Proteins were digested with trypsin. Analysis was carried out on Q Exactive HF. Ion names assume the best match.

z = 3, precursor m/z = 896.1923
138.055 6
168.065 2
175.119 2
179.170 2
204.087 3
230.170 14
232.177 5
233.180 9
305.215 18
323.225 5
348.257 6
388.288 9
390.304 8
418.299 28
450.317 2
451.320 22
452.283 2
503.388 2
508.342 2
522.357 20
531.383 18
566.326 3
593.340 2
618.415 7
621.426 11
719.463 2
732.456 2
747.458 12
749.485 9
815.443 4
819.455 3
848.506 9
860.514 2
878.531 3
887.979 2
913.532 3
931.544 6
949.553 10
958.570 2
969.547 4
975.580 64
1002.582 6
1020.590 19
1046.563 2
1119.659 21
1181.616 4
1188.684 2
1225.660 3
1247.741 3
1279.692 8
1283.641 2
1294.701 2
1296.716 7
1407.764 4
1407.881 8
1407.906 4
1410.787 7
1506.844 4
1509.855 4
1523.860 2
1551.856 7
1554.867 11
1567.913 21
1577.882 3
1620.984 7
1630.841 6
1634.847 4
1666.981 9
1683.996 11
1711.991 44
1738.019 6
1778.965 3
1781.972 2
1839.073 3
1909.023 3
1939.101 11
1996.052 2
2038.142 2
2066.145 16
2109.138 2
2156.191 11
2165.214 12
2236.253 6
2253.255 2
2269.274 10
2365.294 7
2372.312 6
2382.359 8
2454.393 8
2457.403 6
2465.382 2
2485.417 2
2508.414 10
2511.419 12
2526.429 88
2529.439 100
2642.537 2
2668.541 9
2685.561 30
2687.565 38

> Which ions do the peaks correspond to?
whole tag 305.215, a1 390.304, b1 418.299, y1 451.320, a2 503.388, y2 522.357, b2 531.383, internal-C(+57.02)K(+304.21) 593.340, b3 618.415, y3 621.426, a4 719.463, y4-NH3 732.456, b4 747.458, y4 749.485, b5 848.506, y5-H2O 860.514, y5 878.531, b6-H2O 931.544, b6 949.553, b12 2+ 969.547, y6 975.580, b7-H2O 1002.582, b7 1020.590, b8 1119.659, b9 1279.692, y7 1407.881, y8 1567.913, y9 1666.981, a10 1683.996, b10 1711.991, y10 1738.019, y11 1839.073, a13 2038.142, b13 2066.145, y14 2156.191, b14 2165.214, b15 2236.253, y15 2269.274

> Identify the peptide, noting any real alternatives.
(+304.21)-LISETTAVC(+57.02)K(+304.21)PEQVAK(+304.21)
Estimated probability: 0.99

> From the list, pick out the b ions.
b1, b2, b3, b4, b5, b6, b7, b8, b9, b10, b12, b13, b14 and b15.

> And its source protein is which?
3-dehydrosphinganine reductase (Kdsr, A0A8I6AMK1), residues 237 to 252.